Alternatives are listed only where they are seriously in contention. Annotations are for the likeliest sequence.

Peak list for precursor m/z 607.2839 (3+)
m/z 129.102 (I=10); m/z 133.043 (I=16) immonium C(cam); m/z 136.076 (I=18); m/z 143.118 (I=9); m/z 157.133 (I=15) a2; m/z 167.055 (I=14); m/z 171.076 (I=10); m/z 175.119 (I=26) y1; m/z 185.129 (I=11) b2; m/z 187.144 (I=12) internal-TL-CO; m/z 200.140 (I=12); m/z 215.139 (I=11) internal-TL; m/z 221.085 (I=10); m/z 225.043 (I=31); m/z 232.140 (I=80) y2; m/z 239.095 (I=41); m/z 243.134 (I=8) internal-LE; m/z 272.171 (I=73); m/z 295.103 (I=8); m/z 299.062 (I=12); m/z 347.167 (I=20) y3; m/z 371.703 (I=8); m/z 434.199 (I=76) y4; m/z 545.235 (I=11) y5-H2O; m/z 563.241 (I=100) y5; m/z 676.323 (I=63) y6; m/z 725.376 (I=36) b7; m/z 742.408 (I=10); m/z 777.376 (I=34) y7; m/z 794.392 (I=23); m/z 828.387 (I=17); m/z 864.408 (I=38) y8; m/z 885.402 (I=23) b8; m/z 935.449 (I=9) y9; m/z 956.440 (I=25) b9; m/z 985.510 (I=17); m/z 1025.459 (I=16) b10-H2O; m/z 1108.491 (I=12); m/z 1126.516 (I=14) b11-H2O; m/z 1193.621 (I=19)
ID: ALFHQGAC[+57.0215]ASTLESN[+0.9840]GR
Probability: 99%
Mods: carbamidomethylation on C8 and deamidation on N15 | Formula: C75H118N24O27S | Monoisotopic mass: 1818.8319 Da | Mass error: -1.1 ppm | Matched intensity: 65% | Bond coverage: 11 of 16 | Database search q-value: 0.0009 | Protein: ADP-L-glycero-D-manno-heptose-6-epimerase (hldD, Q9HYQ8) | Protein's organism: Pseudomonas aeruginosa | Measured neutral mass: 1818.830 Da

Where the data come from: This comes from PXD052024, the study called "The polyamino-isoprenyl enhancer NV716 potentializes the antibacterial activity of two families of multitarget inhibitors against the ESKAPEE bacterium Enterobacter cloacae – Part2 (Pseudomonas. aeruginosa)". The sample was sourced from Pseudomonas aeruginosa BWHPSA046. The sample: strain: PAO1; material: total cell lysate; extract: streptavidin enrichment of desthiobiotin-clicked proteins. Digestion was done with trypsin. MS used: Q Exactive Plus. Multiply charged fragments may be listed at their singly charged m/z, since the data were charge-deconvoluted.